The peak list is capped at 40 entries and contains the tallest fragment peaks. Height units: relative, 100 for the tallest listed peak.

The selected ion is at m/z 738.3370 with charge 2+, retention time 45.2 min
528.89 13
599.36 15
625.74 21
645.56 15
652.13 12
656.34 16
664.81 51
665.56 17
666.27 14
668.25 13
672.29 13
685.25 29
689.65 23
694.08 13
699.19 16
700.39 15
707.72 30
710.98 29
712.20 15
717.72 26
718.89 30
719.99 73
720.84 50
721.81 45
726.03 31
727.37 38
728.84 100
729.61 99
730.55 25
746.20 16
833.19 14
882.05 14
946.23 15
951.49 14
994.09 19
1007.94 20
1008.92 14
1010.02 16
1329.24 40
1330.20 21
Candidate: DYGEETEGLHVVQ 25%
Neutral mass: 1474.659 Da
Explained peaks: y11++ 599.36 | y6 652.13 | p-H2O++ 728.84

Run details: For digestion, trypsin was used. Frag. method: CID. MS2 resolution: low (0.5 m/z tolerance).